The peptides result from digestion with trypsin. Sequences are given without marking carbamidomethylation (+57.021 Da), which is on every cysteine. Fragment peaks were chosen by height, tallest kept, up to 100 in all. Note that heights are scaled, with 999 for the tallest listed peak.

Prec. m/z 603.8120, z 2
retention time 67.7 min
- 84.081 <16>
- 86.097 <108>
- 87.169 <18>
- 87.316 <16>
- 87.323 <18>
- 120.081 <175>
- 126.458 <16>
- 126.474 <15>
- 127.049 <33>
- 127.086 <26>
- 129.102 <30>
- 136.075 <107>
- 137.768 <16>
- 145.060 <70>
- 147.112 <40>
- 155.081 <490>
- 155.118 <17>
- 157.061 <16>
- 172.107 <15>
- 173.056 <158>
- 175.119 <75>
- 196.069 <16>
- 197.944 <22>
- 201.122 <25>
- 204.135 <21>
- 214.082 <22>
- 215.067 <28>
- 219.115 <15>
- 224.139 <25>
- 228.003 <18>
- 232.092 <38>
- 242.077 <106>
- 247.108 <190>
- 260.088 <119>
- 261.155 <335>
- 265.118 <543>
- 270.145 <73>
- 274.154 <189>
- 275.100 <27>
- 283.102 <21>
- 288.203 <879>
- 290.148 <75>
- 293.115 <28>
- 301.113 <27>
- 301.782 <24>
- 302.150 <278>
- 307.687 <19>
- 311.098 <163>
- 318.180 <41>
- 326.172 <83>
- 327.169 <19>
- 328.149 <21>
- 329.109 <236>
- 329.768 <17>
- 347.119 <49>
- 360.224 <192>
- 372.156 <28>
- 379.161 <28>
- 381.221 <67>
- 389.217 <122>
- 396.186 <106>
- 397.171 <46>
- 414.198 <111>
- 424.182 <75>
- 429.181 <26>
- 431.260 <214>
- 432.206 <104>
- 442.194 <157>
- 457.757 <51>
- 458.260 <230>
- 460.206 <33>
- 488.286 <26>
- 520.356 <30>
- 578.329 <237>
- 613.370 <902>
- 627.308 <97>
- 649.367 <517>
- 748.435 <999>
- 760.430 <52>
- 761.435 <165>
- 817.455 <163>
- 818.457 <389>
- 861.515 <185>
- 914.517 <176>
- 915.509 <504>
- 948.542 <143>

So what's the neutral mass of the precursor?
From (m/z − 1.00728) × 2 we get 1205.609 Da.

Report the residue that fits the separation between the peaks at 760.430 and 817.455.
gap=57.025; residue=glycine (G); residue mass=57.021

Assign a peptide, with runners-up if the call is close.
EYPGFPLDIR
P(correct): 99%

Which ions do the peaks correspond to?
613.370 -> y5; 288.203 -> y2; 265.118 -> a2; 302.150 -> internal PGF; 914.517 -> y8; 120.081 -> F immonium; 817.455 -> y7; 86.097 -> L/I immonium; 136.075 -> Y immonium; 627.308 -> internal PGFPLD; 326.172 -> internal PLD; 175.119 -> y1; 760.430 -> y6; 457.757 -> y8++; 293.115 -> b2; 372.156 -> b3-H2O; 275.100 -> b2-H2O; 429.181 -> b4-H2O

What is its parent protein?
DUF7779 domain-containing protein (SMACR_12808, A0A8S8ZJ90), residues 782 to 791.

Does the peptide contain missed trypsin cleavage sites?
No, none.